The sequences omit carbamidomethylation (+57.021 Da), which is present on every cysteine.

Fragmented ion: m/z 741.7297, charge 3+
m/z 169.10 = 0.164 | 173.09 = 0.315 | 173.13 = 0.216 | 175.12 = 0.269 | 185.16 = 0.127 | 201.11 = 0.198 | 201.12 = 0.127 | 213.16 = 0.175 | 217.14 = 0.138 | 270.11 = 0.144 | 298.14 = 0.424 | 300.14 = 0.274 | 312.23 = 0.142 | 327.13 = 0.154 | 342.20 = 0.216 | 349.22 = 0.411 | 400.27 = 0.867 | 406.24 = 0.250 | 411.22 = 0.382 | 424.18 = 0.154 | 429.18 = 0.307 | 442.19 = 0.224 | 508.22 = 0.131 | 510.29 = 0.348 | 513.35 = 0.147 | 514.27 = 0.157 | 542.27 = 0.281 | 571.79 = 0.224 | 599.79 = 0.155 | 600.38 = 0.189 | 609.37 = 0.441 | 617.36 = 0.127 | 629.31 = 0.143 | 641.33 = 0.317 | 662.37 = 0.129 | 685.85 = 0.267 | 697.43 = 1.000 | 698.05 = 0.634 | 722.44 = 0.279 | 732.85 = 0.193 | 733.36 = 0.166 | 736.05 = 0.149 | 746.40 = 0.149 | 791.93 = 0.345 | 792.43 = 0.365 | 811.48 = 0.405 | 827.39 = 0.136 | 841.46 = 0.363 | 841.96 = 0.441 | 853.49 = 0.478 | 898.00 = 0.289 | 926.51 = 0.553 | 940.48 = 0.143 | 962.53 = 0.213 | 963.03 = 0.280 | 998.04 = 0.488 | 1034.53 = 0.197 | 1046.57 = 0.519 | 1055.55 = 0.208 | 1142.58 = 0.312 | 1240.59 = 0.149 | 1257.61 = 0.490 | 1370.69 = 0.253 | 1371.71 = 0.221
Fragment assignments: {"175.12": "y_1 +R", "400.27": "y_3 +PK", "513.35": "y_4 +L", "600.38": "y_5 +S", "697.43": "y_6 +P", "349.22": "y_6++", "811.48": "y_7 +N", "406.24": "y_7++", "926.51": "y_8 +D", "1055.55": "y_9 +E", "1142.58": "y_10 +S", "571.79": "y_10++", "1257.61": "y_11 +D", "629.31": "y_11++", "1370.69": "y_12 +L", "685.85": "y_12++", "791.93": "y_14++ +VL", "841.46": "y_15++ +V", "898.00": "y_16++ +I", "962.53": "y_17++ +E", "998.04": "y_18++ +A", "1046.57": "y_19++ +P", "698.05": "y_19+++", "300.14": "b_3 +MPA", "429.18": "b_4 +E", "542.27": "b_5 +I", "641.33": "b_6 +V", "853.49": "b_8 +VL", "1240.59": "y_11-NH3", "201.11": "a_2", "514.27": "a_5", "736.05": "prec-NH3+++", "169.10": "internal PA", "173.13": "internal SL-CO", "185.16": "internal IV-CO", "201.12": "internal SL", "213.16": "internal IV", "298.14": "internal PAE", "312.23": "internal IVV", "327.13": "internal DNP", "342.20": "internal EIV", "411.22": "internal PAEI", "510.29": "internal PAEIV", "609.37": "internal PAEIVV", "792.43": "y_14++ iso1", "841.96": "y_15++ iso1", "963.03": "y_17++ iso1"}
What it could be:
  MPAEIVVLLDSEDNPSLPKR (confidence 99%)
Mods: none; Molecular formula: C97H163N25O32S; Calculated mass: 2222.1617 Da; Matched intensity: 83%; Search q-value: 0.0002; Source protein: Spindlin interactor and repressor of chromatin-binding protein (SPINDOC, Q9BUA3); Taxon: Homo sapiens; Residues the ladder does not order: V7-L8, P18-K19

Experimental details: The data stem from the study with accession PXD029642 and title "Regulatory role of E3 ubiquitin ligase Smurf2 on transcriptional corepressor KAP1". The sample was taken from Homo sapiens. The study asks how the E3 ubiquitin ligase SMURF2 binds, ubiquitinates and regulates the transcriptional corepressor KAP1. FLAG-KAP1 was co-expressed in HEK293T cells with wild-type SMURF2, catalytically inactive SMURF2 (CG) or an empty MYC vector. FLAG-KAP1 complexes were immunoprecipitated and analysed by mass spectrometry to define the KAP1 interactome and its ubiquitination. Sample conditions: strain: HEK293T; material: cells; genotype: FLAG-KAP1 overexpression. Proteolytic enzyme: trypsin. The fragmentation method was HCD, and the measurements were made on Q Exactive.